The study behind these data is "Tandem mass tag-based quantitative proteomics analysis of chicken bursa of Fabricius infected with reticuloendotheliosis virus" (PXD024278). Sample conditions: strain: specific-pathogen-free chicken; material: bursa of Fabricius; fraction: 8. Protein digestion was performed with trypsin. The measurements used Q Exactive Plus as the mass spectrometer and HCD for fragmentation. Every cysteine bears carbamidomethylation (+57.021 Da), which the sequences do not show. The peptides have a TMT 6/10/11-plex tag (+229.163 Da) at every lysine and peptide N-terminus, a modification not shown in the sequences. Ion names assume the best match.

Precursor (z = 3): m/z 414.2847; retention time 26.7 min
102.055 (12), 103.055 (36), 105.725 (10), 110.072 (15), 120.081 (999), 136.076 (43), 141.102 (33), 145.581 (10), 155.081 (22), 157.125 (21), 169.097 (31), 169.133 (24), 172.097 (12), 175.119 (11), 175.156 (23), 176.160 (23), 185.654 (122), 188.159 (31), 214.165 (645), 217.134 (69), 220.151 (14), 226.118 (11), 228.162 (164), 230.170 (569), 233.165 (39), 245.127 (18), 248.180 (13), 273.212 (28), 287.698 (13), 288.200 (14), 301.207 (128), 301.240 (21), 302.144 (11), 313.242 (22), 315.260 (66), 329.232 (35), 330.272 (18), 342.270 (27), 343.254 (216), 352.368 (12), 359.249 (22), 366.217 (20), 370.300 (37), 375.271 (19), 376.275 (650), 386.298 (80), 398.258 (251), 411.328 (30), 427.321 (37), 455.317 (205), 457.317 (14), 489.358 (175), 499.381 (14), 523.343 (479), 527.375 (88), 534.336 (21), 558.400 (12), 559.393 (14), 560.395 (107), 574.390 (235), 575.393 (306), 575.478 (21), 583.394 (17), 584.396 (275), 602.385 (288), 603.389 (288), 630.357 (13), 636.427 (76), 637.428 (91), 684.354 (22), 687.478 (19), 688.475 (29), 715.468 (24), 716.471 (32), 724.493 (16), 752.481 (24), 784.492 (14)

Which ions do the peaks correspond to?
{"376.275": "y1", "489.358": "y2", "560.395": "y3", "301.207": "b1", "527.375": "b3", "584.396": "b4", "752.481": "b6", "359.249": "y1-NH3", "273.212": "a1", "386.298": "a2", "499.381": "a3", "724.493": "a6", "226.118": "internal GPA", "230.170": "tag ion"}

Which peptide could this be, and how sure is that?
ALLGPALK (near certain)